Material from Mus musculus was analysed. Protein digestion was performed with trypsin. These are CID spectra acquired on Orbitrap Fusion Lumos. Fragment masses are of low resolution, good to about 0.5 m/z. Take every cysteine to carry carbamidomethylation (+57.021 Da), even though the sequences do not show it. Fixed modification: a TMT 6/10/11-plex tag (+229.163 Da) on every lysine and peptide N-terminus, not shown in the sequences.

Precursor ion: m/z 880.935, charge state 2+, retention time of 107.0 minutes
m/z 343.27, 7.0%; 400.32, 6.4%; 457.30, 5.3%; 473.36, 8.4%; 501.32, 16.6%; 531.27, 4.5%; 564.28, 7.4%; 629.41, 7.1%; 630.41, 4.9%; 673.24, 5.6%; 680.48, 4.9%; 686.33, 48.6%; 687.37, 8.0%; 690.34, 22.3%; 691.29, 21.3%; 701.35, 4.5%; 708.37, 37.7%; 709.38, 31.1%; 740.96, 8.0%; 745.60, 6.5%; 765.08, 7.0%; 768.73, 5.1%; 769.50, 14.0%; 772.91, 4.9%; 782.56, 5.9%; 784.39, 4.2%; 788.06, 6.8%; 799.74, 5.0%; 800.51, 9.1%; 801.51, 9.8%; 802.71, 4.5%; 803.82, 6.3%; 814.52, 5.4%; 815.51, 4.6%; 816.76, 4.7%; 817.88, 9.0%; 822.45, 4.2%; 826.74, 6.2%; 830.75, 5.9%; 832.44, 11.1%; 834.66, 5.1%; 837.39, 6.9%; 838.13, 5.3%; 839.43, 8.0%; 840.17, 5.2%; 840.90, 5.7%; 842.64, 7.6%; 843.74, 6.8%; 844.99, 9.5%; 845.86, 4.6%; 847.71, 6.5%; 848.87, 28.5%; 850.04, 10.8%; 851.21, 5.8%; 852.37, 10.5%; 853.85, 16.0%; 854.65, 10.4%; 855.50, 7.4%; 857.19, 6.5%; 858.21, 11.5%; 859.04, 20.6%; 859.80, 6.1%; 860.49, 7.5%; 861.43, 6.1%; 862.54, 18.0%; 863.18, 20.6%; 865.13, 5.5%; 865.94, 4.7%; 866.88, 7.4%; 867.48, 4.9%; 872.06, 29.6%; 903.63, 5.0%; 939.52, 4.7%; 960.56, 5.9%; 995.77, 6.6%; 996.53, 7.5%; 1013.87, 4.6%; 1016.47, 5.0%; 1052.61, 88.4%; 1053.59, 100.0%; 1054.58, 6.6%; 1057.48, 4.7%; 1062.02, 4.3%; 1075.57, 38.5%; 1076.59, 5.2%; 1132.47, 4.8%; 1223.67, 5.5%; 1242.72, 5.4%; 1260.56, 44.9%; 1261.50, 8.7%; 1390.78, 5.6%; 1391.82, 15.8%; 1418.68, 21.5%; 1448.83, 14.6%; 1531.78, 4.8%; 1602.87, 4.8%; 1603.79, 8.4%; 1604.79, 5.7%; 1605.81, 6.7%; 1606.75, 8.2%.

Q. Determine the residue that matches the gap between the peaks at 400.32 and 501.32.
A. The difference is 101.00, which corresponds to threonine (T), residue mass 101.05.

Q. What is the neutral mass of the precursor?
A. By the relation M = (m/z − 1.00728) × 2, M is 1759.855 Da.

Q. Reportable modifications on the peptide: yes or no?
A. Modifications to report: none.

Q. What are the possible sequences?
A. LGTPFSQDSSYSSR
Probability correct: 99%

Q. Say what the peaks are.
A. y6 at 686.33 | y7 at 801.51 | y9 at 1016.47 | y11 at 1260.56 | y13 at 1418.68 | b1 at 343.27 | b2 at 400.32 | b3 at 501.32 | b5 at 745.60 | b6 at 832.44 | b7 at 960.56 | b8 at 1075.57 | y7-NH3 at 784.39 | b6-H2O at 814.52 | b8-H2O at 1057.48 | a3 at 473.36 | precursor-H2O++ at 872.06 | y6 M+1 at 687.37 | y7 M+1 at 802.71 | b8 M+1 at 1076.59 | y11 M+1 at 1261.50

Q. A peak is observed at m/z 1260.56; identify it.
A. m/z 1260.56 corresponds to y11, i.e. the last 11 residues (PFSQDSSYSSR), charge 1+.